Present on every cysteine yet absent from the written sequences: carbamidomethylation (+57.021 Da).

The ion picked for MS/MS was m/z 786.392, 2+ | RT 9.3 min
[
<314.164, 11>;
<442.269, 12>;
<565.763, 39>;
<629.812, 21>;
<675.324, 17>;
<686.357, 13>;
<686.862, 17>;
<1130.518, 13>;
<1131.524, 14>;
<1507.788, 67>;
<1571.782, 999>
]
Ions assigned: 675.324: y6; 1130.518: y11; 565.763: y11++; 629.812: y12++; 686.357: y13++; 442.269: b4; 1571.782: parent; 686.862: y13++ M+1; 1131.524: y11 M+1
Interpretation: AELKPGTEAGM(ox)QAPR (probable)
Modifications: oxidation on M11 | Elemental formula: C65H110N20O23S | Calculated monoisotopic mass: 1570.7773 Da | Bonds covered: 4 of 14 | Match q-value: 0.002 | Source protein: Thioredoxin domain (Amuc_0147, B2ULU7) | Location: 282-296 | Taxon: Akkermansia muciniphila | Order not shown by the fragments: A1-E2, P5-A9, G10-R15

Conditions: The biological source of the sample is Akkermansia muciniphila ATCC BAA-835. Recorded for this sample: strain: ATCC BAA-835; treatment: monoculture; medium: BHI base medium; material: cell pellet; time: 24 h. The digesting enzyme was trypsin. Spectra from timsTOF Pro.